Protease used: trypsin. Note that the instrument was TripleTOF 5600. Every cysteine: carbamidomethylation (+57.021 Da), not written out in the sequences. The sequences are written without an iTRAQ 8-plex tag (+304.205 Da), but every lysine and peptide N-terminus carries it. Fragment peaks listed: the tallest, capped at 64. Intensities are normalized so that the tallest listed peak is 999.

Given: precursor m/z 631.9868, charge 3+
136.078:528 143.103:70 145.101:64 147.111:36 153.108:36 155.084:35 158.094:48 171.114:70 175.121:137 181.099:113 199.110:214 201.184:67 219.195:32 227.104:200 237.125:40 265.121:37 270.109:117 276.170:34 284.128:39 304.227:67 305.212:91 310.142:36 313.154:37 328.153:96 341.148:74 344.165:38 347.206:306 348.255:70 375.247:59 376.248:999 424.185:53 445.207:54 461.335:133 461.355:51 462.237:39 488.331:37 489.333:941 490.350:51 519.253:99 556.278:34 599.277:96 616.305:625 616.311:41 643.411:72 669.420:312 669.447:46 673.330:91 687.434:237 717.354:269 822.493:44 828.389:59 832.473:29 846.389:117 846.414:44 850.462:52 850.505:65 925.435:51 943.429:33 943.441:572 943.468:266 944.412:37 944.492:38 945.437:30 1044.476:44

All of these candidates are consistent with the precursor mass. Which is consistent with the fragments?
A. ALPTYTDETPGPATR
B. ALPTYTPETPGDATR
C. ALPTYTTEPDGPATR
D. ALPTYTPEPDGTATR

The answer is ALPTYTPETPGDATR, option B. Matched b and y ions stand at 9 for A, 14 for B, 10 for C and 11 for D.

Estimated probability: 99%
Peak identities:
175.12	y1
276.17	y2
347.21	y3
462.24	y4
519.25	y5
616.31	y6
717.35	y7
846.39	y8
943.44	y9
1044.48	y10
376.25	b1
489.33	b2
687.43	b4
850.51	b5
158.09	y1-NH3
445.21	y4-NH3
599.28	y6-NH3
828.39	y8-H2O
925.44	y9-H2O
669.42	b4-H2O
832.47	b5-H2O
348.26	a1
461.34	a2
171.11	internal PT-CO
181.10	internal PT-H2O
199.11	internal PT
227.10	internal PE
270.11	internal PGD
310.14	internal TPE-H2O
328.15	internal TPE
341.15	internal PGDA
136.08	imm Y
305.21	whole tag